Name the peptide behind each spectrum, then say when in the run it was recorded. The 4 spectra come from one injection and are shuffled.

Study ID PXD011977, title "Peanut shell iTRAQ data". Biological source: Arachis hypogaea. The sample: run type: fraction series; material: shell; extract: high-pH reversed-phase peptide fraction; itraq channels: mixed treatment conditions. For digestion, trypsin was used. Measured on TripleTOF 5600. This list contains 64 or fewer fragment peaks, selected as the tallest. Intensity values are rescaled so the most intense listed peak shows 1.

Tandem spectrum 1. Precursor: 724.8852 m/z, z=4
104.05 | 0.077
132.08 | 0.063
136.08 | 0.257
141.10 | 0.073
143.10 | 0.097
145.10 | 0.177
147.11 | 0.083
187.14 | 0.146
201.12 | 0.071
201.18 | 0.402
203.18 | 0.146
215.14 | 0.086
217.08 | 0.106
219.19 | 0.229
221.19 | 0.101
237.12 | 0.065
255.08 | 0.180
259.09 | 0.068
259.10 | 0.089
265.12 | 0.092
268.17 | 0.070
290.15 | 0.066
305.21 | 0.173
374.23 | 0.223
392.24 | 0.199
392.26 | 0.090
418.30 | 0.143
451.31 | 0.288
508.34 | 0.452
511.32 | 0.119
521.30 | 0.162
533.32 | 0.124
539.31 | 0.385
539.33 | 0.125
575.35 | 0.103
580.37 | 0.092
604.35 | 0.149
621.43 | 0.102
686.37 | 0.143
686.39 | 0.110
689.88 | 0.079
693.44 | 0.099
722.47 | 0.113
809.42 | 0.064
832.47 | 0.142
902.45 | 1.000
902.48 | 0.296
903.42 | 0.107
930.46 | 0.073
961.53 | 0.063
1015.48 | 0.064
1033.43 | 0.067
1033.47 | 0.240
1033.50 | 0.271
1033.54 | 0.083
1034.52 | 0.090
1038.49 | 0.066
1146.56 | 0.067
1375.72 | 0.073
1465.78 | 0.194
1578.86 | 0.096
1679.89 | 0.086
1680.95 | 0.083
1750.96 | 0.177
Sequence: (itraq8)-SFFTDMLATLSNDRN(deam)GVTLGK(itraq8) - probable, 90%
Explained peaks: 104.05 imm M, 201.12 int LS, 217.08 int TD, 305.21 cleaved tag, 451.31 y1, 508.34 y2, 511.32 a2, 521.30 b2-18, 539.31 b2, 575.35 y8^2, 621.43 y3, 686.39 b3, 689.88 y10^2, 722.47 y4, 902.45 b5, 1015.48 b6-18, 1033.50 b6, 1038.49 b16^2, 1146.56 b7, 1465.78 y11, 1578.86 y12, 1679.89 y13, 1750.96 y14
Retention time: 55.8 min

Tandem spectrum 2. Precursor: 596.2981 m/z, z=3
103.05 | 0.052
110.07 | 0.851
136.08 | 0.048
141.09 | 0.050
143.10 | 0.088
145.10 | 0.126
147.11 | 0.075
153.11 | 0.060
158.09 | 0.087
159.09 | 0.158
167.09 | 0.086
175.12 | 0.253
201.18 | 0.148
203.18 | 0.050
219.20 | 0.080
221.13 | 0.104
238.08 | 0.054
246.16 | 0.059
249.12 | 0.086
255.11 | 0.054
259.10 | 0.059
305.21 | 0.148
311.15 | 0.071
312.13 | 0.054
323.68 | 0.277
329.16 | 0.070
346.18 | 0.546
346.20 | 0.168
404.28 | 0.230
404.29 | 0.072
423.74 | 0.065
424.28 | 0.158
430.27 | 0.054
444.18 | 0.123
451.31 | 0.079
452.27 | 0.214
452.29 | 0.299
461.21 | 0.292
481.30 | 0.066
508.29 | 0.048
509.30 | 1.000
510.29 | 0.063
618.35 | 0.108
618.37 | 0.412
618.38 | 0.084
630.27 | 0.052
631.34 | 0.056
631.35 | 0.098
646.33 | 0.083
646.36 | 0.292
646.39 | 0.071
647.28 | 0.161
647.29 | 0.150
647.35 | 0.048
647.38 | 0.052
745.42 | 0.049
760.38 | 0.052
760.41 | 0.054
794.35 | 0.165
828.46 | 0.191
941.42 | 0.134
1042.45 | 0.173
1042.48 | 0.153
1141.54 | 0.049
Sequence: (itraq8)-FGHVTFFWN(deam)GNR - confident, 99%
Explained peaks: 110.07 imm H, 158.09 y1-17, 159.09 imm W, 175.12 y1, 221.13 int TF-28, 249.12 int TF, 305.21 cleaved tag, 323.68 b3^2, 329.16 y3-17, 346.18 y3, 423.74 b5^2, 424.28 a1, 444.18 y4-17, 452.29 b1, 461.21 y4, 481.30 a2, 509.30 b2, 618.37 a3, 630.27 y5-17, 646.36 b3, 647.29 y5, 745.42 b4, 794.35 y6, 828.46 b5-18, 941.42 y7, 1042.48 y8, 1141.54 y9
Retention time: 35.9 min

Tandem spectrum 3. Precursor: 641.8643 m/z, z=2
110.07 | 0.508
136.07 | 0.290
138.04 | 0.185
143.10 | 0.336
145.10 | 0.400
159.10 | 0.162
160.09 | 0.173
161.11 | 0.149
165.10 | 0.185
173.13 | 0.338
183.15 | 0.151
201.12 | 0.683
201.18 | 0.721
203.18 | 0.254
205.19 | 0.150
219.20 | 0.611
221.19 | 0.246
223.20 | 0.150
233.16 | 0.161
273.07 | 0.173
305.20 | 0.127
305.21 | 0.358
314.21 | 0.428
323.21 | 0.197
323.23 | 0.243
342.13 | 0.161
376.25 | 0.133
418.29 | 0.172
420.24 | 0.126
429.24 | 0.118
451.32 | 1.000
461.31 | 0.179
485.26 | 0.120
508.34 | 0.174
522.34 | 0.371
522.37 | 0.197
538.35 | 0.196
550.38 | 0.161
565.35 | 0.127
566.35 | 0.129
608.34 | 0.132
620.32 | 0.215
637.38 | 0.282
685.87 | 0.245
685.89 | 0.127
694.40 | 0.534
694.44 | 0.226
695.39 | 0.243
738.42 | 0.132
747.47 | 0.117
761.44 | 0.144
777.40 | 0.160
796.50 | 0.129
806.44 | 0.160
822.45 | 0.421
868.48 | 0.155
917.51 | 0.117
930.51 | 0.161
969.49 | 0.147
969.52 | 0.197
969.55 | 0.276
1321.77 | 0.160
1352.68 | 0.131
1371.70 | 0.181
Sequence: SLIFQGDAK(itraq8) - confident, 99%
Explained peaks: 173.13 a2, 201.12 b2, 305.21 cleaved tag, 314.21 b3, 451.32 y1, 485.26 y6^2, 522.34 y2, 637.38 y3, 694.40 y4, 822.45 y5, 969.52 y6
Retention time: 14.6 min

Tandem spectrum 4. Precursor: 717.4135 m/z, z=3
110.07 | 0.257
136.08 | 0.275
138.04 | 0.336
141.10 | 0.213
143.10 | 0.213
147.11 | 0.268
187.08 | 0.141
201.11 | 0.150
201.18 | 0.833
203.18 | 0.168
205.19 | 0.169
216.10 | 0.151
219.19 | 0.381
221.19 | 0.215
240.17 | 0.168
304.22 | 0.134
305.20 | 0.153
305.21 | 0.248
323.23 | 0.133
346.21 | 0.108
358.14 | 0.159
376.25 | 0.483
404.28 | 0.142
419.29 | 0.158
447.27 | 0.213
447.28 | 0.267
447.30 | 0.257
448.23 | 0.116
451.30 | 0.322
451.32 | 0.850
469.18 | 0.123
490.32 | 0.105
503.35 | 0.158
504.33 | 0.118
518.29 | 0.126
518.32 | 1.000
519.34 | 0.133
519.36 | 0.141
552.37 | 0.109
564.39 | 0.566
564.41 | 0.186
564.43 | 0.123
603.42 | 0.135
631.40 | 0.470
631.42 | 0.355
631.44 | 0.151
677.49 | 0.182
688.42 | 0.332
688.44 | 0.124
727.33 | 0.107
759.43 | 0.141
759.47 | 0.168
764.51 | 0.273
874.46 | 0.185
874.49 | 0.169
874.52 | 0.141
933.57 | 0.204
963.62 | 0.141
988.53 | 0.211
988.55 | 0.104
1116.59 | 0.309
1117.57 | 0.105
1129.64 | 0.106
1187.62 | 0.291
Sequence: (itraq8)-AAAIGAN(deam)NQAAQSILK(itraq8) - probable, 90%; else (itraq8)-AAAIGANN(deam)QAAQSILK(itraq8) - unlikely, 5%
The fragments leave the site open.
Explained peaks for the first candidate: 376.25 b1, 419.29 a2, 447.28 b2, 451.32 y1, 490.32 a3, 518.32 b3, 564.39 y2, 631.42 b4, 677.49 y3, 688.44 b5, 759.47 b6, 764.51 y4, 874.49 b7, 963.62 y6, 988.53 b8, 1116.59 b9, 1187.62 b10
Retention time: 21.5 min